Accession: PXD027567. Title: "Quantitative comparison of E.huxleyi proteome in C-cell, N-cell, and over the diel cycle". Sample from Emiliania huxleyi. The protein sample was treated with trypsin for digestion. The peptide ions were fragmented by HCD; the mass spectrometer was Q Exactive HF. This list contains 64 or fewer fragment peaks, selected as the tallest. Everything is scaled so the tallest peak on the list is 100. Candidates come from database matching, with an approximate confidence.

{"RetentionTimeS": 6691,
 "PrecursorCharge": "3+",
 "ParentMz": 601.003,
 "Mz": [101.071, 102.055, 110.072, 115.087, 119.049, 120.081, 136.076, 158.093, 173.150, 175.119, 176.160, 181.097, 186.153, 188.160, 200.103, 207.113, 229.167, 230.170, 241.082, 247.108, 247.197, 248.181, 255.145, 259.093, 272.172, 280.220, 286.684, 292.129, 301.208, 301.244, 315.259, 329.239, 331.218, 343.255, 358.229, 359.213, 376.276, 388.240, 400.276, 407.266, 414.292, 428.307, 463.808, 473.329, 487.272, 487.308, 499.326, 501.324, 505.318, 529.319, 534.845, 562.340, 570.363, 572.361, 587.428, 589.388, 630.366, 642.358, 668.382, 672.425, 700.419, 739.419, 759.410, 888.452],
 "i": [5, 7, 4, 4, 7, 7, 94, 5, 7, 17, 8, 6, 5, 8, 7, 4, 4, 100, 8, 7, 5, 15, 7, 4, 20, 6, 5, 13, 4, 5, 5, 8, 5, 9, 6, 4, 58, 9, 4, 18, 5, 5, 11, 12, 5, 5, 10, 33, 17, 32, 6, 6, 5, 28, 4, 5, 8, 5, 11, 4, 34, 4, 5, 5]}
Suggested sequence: (+229.16)-TGLAQYQAAYEK(+229.16)
Match probability: 0.99
Alternatives: none
Modifications: a TMT 6/10/11-plex tag on the N-terminus and a TMT 6/10/11-plex tag on K12; Intensity explained: 54%; Backbone bonds with an ion: 9 of 11; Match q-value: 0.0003
What each peak is: 376.276 is y1 +K(+229.16), 505.318 is y2 +E, 668.382 is y3 +Y, 739.419 is y4 +A, 331.218 is b1 +(+229.16)-T, 388.240 is b2 +G, 501.324 is b3 +L, 572.361 is b4 +A, 700.419 is b5 +Q, 487.308 is y2-H2O, 473.329 is a3, 672.425 is a5, 101.071 is immonium Q, 102.055 is immonium E, 136.076 is immonium Y, 230.170 is intact tag